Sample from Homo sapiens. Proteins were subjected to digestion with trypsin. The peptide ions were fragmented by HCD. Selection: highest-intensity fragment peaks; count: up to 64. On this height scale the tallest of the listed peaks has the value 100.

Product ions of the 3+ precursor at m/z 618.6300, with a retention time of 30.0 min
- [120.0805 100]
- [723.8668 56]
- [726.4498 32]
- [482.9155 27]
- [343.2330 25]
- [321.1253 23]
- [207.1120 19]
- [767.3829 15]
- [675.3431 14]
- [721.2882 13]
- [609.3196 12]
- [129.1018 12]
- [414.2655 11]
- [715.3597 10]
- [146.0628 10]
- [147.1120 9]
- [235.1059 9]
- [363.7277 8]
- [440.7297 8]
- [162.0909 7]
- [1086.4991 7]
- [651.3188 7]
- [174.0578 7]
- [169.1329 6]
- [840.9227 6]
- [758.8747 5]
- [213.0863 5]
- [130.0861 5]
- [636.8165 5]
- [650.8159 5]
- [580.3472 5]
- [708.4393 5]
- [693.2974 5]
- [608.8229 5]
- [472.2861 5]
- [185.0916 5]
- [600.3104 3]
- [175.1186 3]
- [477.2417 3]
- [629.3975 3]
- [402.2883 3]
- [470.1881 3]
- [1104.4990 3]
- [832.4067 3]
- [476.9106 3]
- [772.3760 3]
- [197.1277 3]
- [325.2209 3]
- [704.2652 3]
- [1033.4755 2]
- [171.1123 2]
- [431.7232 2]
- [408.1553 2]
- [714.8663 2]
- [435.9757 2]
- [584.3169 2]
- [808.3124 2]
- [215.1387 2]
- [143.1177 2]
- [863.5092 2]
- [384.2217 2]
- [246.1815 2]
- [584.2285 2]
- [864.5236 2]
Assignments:
mz,ion
147.11,y1
246.18,y2
343.23,y3
414.27,y4
629.40,y6
726.45,y7
363.73,y7++
863.51,y8
675.34,y12++
723.87,y13++
482.92,y13+++
767.38,y14++
840.92,y15++
174.06,b1
321.13,b2
408.16,b3
129.10,y1-H2O
130.09,y1-NH3
325.22,y3-H2O
708.44,y7-H2O
608.82,y11-H2O++
609.32,y11-NH3++
714.87,y13-H2O++
715.36,y13-NH3++
758.87,y14-NH3++
832.41,y15-NH3++
146.06,a1
169.13,int PV-CO
185.09,int SP
197.13,int PV
207.11,int FS-CO
213.09,int PD
235.11,int FS
384.22,int PSKA
470.19,int PDQE
580.35,int PSKAPV
584.23,int PDQEN
721.29,int PDQENH
120.08,immonium F
Putative peptide: [Acetyl]-MFSPDQENHPSKAPVK
Match confidence: 0.99
Formula: C81H124N22O26S; Theoretical neutral mass: 1852.8778 Da; Explained intensity: 84%; Bond coverage: 11 of 15; Neutral mass: 1852.868 Da; Residues the ladder does not order: D5-N8, S11-K12